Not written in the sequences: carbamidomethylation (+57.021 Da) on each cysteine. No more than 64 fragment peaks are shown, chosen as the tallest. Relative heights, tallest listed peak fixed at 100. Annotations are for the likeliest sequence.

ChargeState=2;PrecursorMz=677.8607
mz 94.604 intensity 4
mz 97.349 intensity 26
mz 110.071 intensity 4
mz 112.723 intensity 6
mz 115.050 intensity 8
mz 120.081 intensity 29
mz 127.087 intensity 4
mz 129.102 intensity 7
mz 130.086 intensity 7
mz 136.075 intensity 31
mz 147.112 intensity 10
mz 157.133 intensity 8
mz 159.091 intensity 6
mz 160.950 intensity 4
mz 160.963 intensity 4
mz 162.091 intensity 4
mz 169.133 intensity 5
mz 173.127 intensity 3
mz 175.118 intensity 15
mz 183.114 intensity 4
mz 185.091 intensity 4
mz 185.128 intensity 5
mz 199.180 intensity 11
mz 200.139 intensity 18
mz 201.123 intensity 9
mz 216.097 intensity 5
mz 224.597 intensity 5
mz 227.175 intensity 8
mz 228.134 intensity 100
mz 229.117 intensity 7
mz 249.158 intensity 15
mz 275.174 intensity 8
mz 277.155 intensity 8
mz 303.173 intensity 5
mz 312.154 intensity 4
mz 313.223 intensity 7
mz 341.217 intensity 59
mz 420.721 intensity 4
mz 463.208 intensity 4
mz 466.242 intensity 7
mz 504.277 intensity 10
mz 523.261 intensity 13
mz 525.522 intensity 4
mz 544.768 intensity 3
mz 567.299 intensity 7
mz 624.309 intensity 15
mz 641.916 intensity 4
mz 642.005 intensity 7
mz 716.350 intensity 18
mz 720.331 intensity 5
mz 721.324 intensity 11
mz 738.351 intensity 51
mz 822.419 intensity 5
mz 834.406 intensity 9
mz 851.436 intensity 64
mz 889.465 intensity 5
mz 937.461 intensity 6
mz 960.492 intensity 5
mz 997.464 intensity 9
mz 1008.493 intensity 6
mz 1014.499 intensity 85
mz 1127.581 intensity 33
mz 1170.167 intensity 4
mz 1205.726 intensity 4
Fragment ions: b1 115.050; immonium Y 136.075; y1 175.118; IL-28 internal 199.180; a2 200.139; NT internal 216.097; IL internal 227.175; b2 228.134; LY-28 internal 249.158; LY internal 277.155; y2 303.173; a3 313.223; b3 341.217; y3 466.242; b4 504.277; y4 523.261; y5 624.309; y6-17 721.324; y6 738.351; y7-17 834.406; y7 851.436; y8-17 997.464; y8 1014.499; y9 1127.581
Sequences that fit:
#1 (+43.01)-AILYLNTGYQR (confidence 90%)
Chemical formula: C61H95N17O18; Calculated mass: 1353.7041 Da; Mass error: +2.0 ppm; Share of listed intensity explained: 69%; Bonds covered: 10 of 10; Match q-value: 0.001; Neutral mass: 1353.707 Da

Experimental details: Species sampled: Canis lupus lupus. The sample: material: periodontal ligament stem cells. Digestion was done with trypsin. The spectra were recorded on Q Exactive.